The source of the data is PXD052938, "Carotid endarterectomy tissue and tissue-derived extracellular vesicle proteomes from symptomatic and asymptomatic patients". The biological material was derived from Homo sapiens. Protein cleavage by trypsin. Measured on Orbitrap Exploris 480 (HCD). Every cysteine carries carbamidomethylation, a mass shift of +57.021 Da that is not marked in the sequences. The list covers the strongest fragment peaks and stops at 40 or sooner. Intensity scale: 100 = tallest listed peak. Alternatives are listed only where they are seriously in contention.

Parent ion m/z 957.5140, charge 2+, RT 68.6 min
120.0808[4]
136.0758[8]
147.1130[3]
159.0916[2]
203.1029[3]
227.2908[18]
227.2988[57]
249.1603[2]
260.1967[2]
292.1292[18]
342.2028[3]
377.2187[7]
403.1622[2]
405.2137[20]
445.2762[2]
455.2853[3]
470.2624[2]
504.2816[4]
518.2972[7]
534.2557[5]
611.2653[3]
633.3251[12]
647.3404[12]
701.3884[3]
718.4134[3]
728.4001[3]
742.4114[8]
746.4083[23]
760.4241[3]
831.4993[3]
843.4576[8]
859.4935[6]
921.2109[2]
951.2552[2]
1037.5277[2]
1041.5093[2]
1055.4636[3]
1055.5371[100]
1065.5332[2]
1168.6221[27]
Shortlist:
1. GAYIIEVIPDTPAEAGGLK (firm, 99%)
Calculated mass: 1913.0146 Da; Mass error: -0.6 ppm; Species: Homo sapiens; Neutral mass: 1913.013 Da; Termini: one end was not made by the enzyme; Residues the ladder does not order: G1-Y3, P9-D10, P12-E14, A15-G17
Ions assigned:
120.0808[4] ?
136.0758[8] Imm-Y
147.1130[3] y1
159.0916[2] ?
203.1029[3] ?
227.2908[18] ?
227.2988[57] ?
249.1603[2] ?
260.1967[2] y2
292.1292[18] b3
342.2028[3] internal-IEV
377.2187[7] a4
403.1622[2] ?
405.2137[20] b4
445.2762[2] y5
455.2853[3] internal-IIEV
470.2624[2] ?
504.2816[4] ?
518.2972[7] b5
534.2557[5] ?
611.2653[3] internal-PDTPAE
633.3251[12] ?
647.3404[12] b6
701.3884[3] ?
718.4134[3] a7
728.4001[3] b7-H2O
742.4114[8] y8
746.4083[23] b7
760.4241[3] ?
831.4993[3] a8
843.4576[8] y9
859.4935[6] b8
921.2109[2] ?
951.2552[2] ?
1037.5277[2] y11-H2O
1041.5093[2] ?
1055.4636[3] ?
1055.5371[100] y11
1065.5332[2] ?
1168.6221[27] y12